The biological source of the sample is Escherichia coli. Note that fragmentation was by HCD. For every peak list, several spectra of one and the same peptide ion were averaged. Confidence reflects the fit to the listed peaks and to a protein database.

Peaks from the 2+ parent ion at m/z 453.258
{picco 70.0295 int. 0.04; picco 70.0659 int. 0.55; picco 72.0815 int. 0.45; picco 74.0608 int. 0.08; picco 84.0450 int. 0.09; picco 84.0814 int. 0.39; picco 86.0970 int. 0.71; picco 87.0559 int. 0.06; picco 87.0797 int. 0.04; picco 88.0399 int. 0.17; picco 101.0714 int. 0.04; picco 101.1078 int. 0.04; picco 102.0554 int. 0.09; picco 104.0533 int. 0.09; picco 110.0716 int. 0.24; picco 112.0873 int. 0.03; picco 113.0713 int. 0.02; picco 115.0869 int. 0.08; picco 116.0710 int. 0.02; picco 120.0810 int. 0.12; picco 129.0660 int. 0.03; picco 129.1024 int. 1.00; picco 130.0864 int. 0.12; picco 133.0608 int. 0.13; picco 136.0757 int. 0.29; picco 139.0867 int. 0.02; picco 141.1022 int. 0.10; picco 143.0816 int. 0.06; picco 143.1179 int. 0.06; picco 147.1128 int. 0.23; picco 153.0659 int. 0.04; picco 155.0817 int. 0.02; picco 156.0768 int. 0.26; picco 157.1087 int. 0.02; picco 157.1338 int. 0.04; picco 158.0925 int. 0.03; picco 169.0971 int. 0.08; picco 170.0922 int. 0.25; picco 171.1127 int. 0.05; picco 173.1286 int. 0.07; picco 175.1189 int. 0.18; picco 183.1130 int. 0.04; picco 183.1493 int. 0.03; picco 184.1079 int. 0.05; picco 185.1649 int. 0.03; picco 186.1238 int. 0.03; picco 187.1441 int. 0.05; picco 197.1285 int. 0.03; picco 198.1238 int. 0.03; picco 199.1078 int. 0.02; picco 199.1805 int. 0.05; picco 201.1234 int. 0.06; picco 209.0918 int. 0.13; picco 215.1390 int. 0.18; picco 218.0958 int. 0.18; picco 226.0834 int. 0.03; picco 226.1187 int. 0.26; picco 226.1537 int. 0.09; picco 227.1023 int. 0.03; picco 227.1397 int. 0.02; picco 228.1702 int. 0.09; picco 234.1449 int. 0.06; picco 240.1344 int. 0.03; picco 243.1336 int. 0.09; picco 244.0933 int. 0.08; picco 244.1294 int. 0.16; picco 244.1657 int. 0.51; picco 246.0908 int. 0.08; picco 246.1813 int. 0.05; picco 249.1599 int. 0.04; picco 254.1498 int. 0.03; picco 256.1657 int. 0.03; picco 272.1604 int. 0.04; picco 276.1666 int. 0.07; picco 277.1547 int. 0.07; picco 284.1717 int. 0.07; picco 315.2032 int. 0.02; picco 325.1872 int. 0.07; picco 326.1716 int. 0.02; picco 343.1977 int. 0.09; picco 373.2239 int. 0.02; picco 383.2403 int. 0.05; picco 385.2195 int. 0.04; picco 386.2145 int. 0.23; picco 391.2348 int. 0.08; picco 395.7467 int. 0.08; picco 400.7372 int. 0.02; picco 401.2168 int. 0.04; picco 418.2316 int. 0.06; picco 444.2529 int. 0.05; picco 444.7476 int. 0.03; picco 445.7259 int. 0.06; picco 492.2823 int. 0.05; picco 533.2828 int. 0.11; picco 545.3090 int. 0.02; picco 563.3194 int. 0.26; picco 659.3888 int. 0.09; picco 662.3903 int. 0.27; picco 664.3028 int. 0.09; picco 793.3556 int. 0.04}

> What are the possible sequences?
DKVATFPK
ID confidence: 99%
Other candidates: -

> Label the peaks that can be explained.
| m/z | ion |
|---|---|
| 129.1024 | y_1-H2O |
| 70.0659 | imm(P) |
| 244.1657 | y_2 |
| 72.0815 | imm(V) |
| 84.0814 | imm(K-NH3) |
| 662.3903 | y_6 |
| 563.3194 | y_5 |
| 226.1187 | b_2-H2O |
| 147.1128 | y_1 |
| 88.0399 | a_1 |
| 244.1294 | b_2 |
| 130.0864 | y_1-NH3 |
| 120.0810 | imm(F) |
| 343.1977 | b_3 |
| 226.1537 | y_2-H2O |
| 391.2348 | y_3 |
| 395.7467 | y_7²⁺ |
| 74.0608 | imm(T) |
| 325.1872 | b_3-H2O |
| 444.2529 | prec-H2O²⁺ |
| 492.2823 | y_4 |
| 101.1078 | imm(K) |
| 272.1604 | VAT internal |
| 227.1023 | b_2-NH3 |
| 444.7476 | prec-NH3²⁺ |
| 254.1498 | VAT-H2O internal |
| 545.3090 | y_5-H2O |
| 315.2032 | a_3 |
| 199.1078 | b_4-NH3²⁺ |
| 373.2239 | y_3-H2O |
| 326.1716 | b_3-NH3 |
| 227.1397 | y_2-NH3 |